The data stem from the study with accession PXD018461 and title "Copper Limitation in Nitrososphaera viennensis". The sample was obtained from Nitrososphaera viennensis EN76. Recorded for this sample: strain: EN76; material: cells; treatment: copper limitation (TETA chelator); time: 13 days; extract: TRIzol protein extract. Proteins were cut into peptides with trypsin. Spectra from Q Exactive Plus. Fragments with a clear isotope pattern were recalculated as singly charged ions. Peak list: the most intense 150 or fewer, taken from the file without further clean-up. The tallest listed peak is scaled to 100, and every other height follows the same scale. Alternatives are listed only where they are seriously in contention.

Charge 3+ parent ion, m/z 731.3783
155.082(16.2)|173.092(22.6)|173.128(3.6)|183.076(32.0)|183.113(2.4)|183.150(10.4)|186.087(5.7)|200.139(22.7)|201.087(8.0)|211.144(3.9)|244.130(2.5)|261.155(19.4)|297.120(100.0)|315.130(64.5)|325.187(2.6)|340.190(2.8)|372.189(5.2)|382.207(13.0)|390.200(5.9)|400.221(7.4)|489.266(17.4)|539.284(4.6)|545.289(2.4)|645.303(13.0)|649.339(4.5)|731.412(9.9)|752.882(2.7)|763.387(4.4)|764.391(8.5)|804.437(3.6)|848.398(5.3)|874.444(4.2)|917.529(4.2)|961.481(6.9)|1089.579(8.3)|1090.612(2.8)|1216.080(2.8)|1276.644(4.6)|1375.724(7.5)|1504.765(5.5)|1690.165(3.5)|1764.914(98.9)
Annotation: 173.09 [a2+]; 183.08 [b2-H2O+]; 183.15 [internal-LP-CO]; 186.09 [internal-AN]; 201.09 [b2+]; 211.14 [internal-LP]; 244.13 [y2-NH3+]; 261.16 [y2+]; 297.12 [b3-H2O+]; 315.13 [b3+]; 325.19 [internal-NLP]; 372.19 [y3-H2O+]; 390.20 [y3+]; 489.27 [y4+]; 539.28 [internal-PLEQA]; 545.29 [y9++]; 649.34 [y11++]; 848.40 [y7+]; 874.44 [y15-NH3++]; 961.48 [y8+]; 1089.58 [y9+]; 1764.91 [y15+]
Peptide: EANLPLEQAHKITEEVENK (0.99)
Modified residues: none
Elemental formula: C94H154N26O34
Calculated monoisotopic mass: 2191.1121 Da
Error: +0.5 ppm
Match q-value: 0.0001
Species: Nitrososphaera viennensis